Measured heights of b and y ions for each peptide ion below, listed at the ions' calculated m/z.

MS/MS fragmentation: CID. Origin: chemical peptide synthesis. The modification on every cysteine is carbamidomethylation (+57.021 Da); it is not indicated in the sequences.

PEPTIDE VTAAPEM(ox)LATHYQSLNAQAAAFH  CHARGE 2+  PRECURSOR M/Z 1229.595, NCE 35
374.182 <10> <y3>; 445.219 <10> <y4>; 516.257 <13> <y5>; 644.315 <6> <y6>; 715.352 <16> <y7>;
716.328 <10> <b7>; 829.395 <29> <y8>; 872.422 <6> <b16^2+>; 900.450 <6> <b9>; 907.941 <10> <b17^2+>;
942.479 <16> <y9>; 945.452 <6> <y17^2+>; 1001.497 <3> <b10>; 1007.489 <10> <b19^2+>; 1029.511 <42> <y10>;
1058.500 <100> <y19^2+>; 1078.526 <6> <b21^2+>; 1094.018 <26> <y20^2+>; 1129.537 <26> <y21^2+>; 1138.556 <23> <b11>;
1152.060 <13> <b22^2+>; 1157.570 <13> <y11>; 1180.060 <10> <y22^2+>; 1301.620 <19> <b12>; 1320.633 <45> <y12>;
1429.678 <29> <b13>; 1457.692 <42> <y13>; 1516.710 <6> <b14>; 1558.740 <35> <y14>; 1629.777 <35> <y15>;
1742.861 <10> <y16>; 1743.837 <23> <b16>; 1814.874 <13> <b17>; 1942.933 <10> <b18>

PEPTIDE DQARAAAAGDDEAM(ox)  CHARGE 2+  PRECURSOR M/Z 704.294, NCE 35
237.090 <13> <y2>; 244.093 <2> <b2>; 315.130 <2> <b3>; 366.133 <3> <y3>; 471.231 <10> <b4>;
481.160 <11> <y4>; 521.731 <2> <b11^2+>; 542.268 <9> <b5>; 582.751 <7> <y12^2+>; 586.252 <7> <b12^2+>;
596.187 <11> <y5>; 613.305 <66> <b6>; 621.771 <24> <b13^2+>; 646.780 <4> <y13^2+>; 653.208 <74> <y6>;
684.342 <84> <b7>; 724.245 <60> <y7>; 755.379 <100> <b8>; 795.283 <55> <y8>; 812.401 <11> <b9>;
866.320 <9> <y9>; 927.428 <21> <b10>; 937.357 <10> <y10>; 1042.455 <11> <b11>; 1093.458 <4> <y11>;
1164.495 <7> <y12>; 1171.497 <33> <b12>; 1242.535 <59> <b13>

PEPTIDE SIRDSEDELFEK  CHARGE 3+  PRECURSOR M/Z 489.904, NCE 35
147.113 <5> <y1>; 201.123 <16> <b2>; 236.629 <1> <b4^2+>; 268.658 <10> <y4^2+>; 276.155 <12> <y2>;
280.145 <4> <b5^2+>; 333.179 <2> <y5^2+>; 344.667 <46> <b6^2+>; 357.224 <7> <b3>; 390.692 <32> <y6^2+>;
402.180 <48> <b7^2+>; 423.224 <100> <y3>; 455.214 <4> <y7^2+>; 466.701 <57> <b8^2+>; 472.251 <17> <b4>;
498.730 <2> <y8^2+>; 523.243 <38> <b9^2+>; 536.308 <88> <y4>; 556.243 <1> <y9^2+>; 559.283 <12> <b5>;
596.778 <12> <b10^2+>; 634.294 <62> <y10^2+>; 661.299 <21> <b11^2+>; 665.350 <41> <y5>; 688.326 <42> <b6>;
690.836 <3> <y11^2+>; 780.377 <70> <y6>; 803.353 <14> <b7>; 909.420 <2> <y7>; 932.396 <21> <b8>;
1045.480 <5> <b9>

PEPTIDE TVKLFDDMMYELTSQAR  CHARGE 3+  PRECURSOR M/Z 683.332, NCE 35
201.123 <3> <b2>; 246.156 <31> <y2>; 295.189 <4> <b5^2+>; 329.218 <7> <b3>; 338.193 <2> <y6^2+>;
374.215 <34> <y3>; 402.714 <3> <y7^2+>; 442.302 <5> <b4>; 461.247 <93> <y4>; 475.736 <21> <b8^2+>;
484.246 <20> <y8^2+>; 541.256 <19> <b9^2+>; 549.766 <12> <y9^2+>; 562.294 <100> <y5>; 589.371 <9> <b5>;
615.286 <3> <y10^2+>; 622.788 <20> <b10^2+>; 672.800 <38> <y11^2+>; 675.378 <64> <y6>; 704.398 <10> <b6>;
730.313 <11> <y12^2+>; 743.851 <46> <b12^2+>; 794.375 <45> <b13^2+>; 803.847 <4> <y13^2+>; 804.421 <27> <y7>;
819.425 <8> <b7>; 837.891 <8> <b14^2+>; 860.389 <3> <y14^2+>; 901.921 <57> <b15^2+>; 924.437 <4> <y15^2+>;
937.439 <32> <b16^2+>; 950.465 <20> <b8>; 967.484 <16> <y8>; 973.971 <2> <y16^2+>; 1081.506 <20> <b9>;
1098.525 <4> <y9>; 1229.565 <1> <y10>; 1244.569 <2> <b10>; 1373.612 <4> <b11>; 1459.619 <2> <y12>

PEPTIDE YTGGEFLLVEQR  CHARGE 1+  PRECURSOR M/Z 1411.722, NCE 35
432.220 <2> <y3>; 508.204 <3> <b5>; 531.289 <2> <y4>; 644.373 <10> <y5>; 655.272 <3> <b6>;
757.457 <9> <y6>; 768.356 <6> <b7>; 881.440 <9> <b8>; 904.525 <100> <y7>; 980.509 <9> <b9>;
1033.568 <7> <y8>; 1090.589 <13> <y9>; 1109.551 <5> <b10>; 1147.611 <34> <y10>; 1237.610 <3> <b11>;
1248.658 <9> <y11>

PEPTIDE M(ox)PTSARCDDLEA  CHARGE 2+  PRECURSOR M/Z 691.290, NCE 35
245.095 <3> <b2>; 504.212 <1> <b5>; 525.703 <5> <b9^2+>; 582.245 <15> <b10^2+>; 617.772 <3> <y11^2+>;
646.766 <100> <b11^2+>; 660.313 <14> <b6>; 935.371 <2> <b8>; 949.404 <2> <y8>; 1036.436 <6> <y9>;
1050.398 <4> <b9>; 1137.484 <4> <y10>; 1163.482 <13> <b10>

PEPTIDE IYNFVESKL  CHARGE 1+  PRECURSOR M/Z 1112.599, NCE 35
347.229 <8> <y3>; 391.198 <29> <b3>; 476.271 <34> <y4>; 538.266 <56> <b4>; 575.340 <49> <y5>;
637.334 <78> <b5>; 722.408 <38> <y6>; 766.377 <94> <b6>; 836.451 <100> <y7>; 853.409 <72> <b7>;
981.504 <78> <b8>; 999.515 <50> <y8>

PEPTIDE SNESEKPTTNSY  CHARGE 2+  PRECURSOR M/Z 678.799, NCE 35
202.082 <13> <b2>; 269.113 <23> <y2>; 331.125 <26> <b3>; 383.156 <13> <y3>; 418.157 <7> <b4>;
470.225 <3> <y8^2+>; 484.204 <21> <y4>; 513.741 <5> <y9^2+>; 547.199 <54> <b5>; 585.251 <5> <y5>;
588.262 <100> <b11^2+>; 635.283 <21> <y11^2+>; 810.399 <52> <y7>; 873.395 <21> <b8>; 939.442 <11> <y8>;
974.443 <38> <b9>; 1026.474 <43> <y9>; 1088.485 <48> <b10>; 1155.516 <18> <y10>; 1175.517 <5> <b11>

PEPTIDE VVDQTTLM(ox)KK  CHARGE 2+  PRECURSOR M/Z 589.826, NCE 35
199.144 <11> <b2>; 275.208 <7> <y2>; 314.171 <9> <b3>; 422.243 <9> <y3>; 433.244 <16> <y7^2+>;
442.230 <4> <b4>; 490.758 <100> <y8^2+>; 516.773 <7> <b9^2+>; 535.327 <11> <y4>; 540.292 <29> <y9^2+>;
543.277 <7> <b5>; 636.375 <22> <y5>; 737.423 <27> <y6>; 865.481 <13> <y7>; 904.444 <2> <b8>;
980.508 <47> <y8>; 1032.539 <7> <b9>

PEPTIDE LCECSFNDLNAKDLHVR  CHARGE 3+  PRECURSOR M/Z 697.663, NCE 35
274.187 <7> <y2>; 403.165 <3> <b3>; 476.770 <2> <y8^2+>; 524.330 <4> <y4>; 533.312 <4> <y9^2+>;
563.195 <2> <b4>; 590.825 <3> <y10^2+>; 639.357 <3> <y5>; 647.847 <7> <y11^2+>; 721.381 <8> <y12^2+>;
764.897 <11> <y13^2+>; 784.329 <2> <b13^2+>; 844.912 <40> <y14^2+>; 909.401 <100> <b15^2+>; 911.339 <1> <b7>;
958.935 <2> <b16^2+>; 989.449 <8> <y16^2+>; 1026.366 <2> <b8>

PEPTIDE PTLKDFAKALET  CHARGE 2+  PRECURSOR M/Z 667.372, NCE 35
199.108 <1> <b2>; 249.108 <2> <y2>; 312.192 <3> <b3>; 362.192 <2> <y3>; 390.219 <1> <y7^2+>;
433.229 <2> <y4>; 440.287 <6> <b4>; 451.261 <4> <b8^2+>; 486.779 <6> <b9^2+>; 511.779 <3> <y9^2+>;
543.321 <32> <b10^2+>; 555.314 <10> <b5>; 561.324 <7> <y5>; 568.322 <14> <y10^2+>; 607.843 <100> <b11^2+>;
618.845 <19> <y11^2+>; 632.361 <14> <y6>; 702.382 <6> <b6>; 773.419 <12> <b7>; 779.430 <8> <y7>;
894.457 <15> <y8>; 901.514 <12> <b8>; 972.551 <7> <b9>; 1022.552 <6> <y9>; 1085.635 <10> <b10>;
1135.636 <4> <y10>; 1214.678 <2> <b11>

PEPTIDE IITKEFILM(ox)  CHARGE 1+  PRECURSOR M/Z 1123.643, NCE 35
456.318 <3> <b4>; 539.290 <2> <y4>; 585.361 <12> <b5>; 732.429 <51> <b6>; 796.427 <5> <y6>;
845.513 <80> <b7>; 897.475 <11> <y7>; 958.597 <100> <b8>

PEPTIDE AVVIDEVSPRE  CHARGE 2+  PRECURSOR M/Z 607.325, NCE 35
270.181 <15> <b3>; 304.162 <2> <y2>; 358.682 <2> <y6^2+>; 383.265 <10> <b4>; 401.214 <67> <y3>;
472.738 <3> <y8^2+>; 488.246 <100> <y4>; 498.292 <8> <b5>; 522.272 <25> <y9^2+>; 533.798 <8> <b10^2+>;
571.806 <7> <y10^2+>; 587.315 <36> <y5>; 627.335 <30> <b6>; 716.357 <13> <y6>; 726.403 <64> <b7>;
813.435 <48> <b8>; 831.384 <41> <y7>; 944.468 <29> <y8>; 1043.537 <13> <y9>; 1066.589 <3> <b10>